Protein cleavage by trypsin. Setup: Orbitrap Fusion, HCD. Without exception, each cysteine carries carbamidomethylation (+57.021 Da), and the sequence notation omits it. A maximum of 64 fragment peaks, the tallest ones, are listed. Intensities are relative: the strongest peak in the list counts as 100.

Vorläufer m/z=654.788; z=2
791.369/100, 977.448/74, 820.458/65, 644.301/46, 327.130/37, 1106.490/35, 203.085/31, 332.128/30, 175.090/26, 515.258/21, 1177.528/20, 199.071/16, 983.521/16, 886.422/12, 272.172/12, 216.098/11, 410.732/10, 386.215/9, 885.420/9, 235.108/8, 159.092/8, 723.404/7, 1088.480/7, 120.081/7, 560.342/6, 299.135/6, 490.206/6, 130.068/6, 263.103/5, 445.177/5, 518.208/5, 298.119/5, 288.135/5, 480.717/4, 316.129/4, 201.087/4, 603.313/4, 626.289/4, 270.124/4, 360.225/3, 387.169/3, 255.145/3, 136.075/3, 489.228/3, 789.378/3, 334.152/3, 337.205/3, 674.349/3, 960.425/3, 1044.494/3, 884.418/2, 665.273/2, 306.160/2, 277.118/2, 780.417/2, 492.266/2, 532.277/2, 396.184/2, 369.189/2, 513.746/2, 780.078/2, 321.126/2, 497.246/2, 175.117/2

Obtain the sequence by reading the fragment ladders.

With m/z 654.788 and charge 2+, the precursor has a neutral mass of 1307.561 Da.

y series (read from the C-terminus; start 19.018, water plus a proton):
y1 175.117: +156.099 = R
y2 272.172: +97.055 = P
y3 386.215: +114.043 = N
y4 515.258: +129.043 = E
y5 644.301: +129.043 = E
y6 791.369: +147.068 = F
y7 977.448: +186.079 = W
y8 1106.490: +129.042 = E
y9 1177.528: +71.038 = A
End of the y ladder to MH+: 131.04 = M

b series, read from the N-terminus, beginning at a proton (1.007):
b2 203.085: +202.078 = possibly A + M, or D + S, or T + T (order not shown)
b3 332.128: +129.043 = E
b4 518.208: +186.080 = W
b5 665.273: +147.065 = F

The spectrum matches MAEWFEENPR, whose calculated mass is 1307.560 Da.

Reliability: 99%
Explained peaks: immonium F = 120.08; immonium W = 159.09; a2 = 175.09; y1 = 175.12; int(AE) = 201.09; b2 = 203.09; y2-NH3 = 255.15; y2 = 272.17; int(FE) = 277.12; int(EW-CO) = 288.14; int(EW-H2O) = 298.12; int(WF-CO) = 306.16; int(EW) = 316.13; b3 = 332.13; int(WF) = 334.15; y3-NH3 = 369.19; y3 = 386.22; int(AEW) = 387.17; y6^2 = 396.18; y7-NH3^2 = 480.72; y7^2 = 489.23; y4-H2O = 497.25; y4 = 515.26; b4 = 518.21; y5-H2O = 626.29; y5 = 644.30; b5 = 665.27; y6 = 791.37; y7-NH3 = 960.43; y7 = 977.45; y8-H2O = 1088.48; y8 = 1106.49; y9 = 1177.53